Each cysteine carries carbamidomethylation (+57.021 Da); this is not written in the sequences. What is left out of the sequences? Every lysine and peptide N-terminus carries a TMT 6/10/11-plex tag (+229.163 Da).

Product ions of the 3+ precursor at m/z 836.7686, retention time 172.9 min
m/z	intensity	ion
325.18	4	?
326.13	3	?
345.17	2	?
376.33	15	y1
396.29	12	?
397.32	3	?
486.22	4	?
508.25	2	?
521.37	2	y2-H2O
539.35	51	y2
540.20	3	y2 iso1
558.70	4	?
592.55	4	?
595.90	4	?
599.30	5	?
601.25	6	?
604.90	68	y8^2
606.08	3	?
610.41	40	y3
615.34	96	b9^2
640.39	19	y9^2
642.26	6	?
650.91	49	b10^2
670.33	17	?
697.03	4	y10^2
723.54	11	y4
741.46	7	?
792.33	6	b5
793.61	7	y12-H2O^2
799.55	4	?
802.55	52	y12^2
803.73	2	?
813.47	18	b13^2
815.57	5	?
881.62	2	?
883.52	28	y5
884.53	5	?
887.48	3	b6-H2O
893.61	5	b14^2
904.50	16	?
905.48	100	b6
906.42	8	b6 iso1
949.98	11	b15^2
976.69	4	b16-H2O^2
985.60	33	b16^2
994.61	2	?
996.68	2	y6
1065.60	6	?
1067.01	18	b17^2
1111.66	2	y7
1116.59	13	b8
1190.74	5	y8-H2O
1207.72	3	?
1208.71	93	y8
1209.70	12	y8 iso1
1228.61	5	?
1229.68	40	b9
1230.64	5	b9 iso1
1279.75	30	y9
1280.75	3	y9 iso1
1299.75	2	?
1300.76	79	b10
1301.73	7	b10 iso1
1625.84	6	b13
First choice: SEEGCIPNIAPDICIAYK (secure, 99%)
Modified residues: only the fixed ones
Elemental formula: C104[13C]8H180N24[15N]2O34S2
Calculated mass: 2507.2806 Da
Mass error: +1.4 ppm
Explained intensity: 87%
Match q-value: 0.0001
Protein's organism: Homo sapiens

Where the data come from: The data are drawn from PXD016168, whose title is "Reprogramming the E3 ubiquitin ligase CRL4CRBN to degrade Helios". This sample is of Homo sapiens origin. The sample: run type: fraction series; strain: Jurkat; material: cells; health: T-cell acute lymphoblastic leukemia cell line; time: 4 hours; tmt channels: vehicle (DMSO) x3, ALV1 1 µM, ALV2 1 µM; fraction: 8. Cleaved with trypsin. MS instrument: Orbitrap Fusion Lumos | fragmentation: CID. MS2 resolution: low (0.5 m/z tolerance).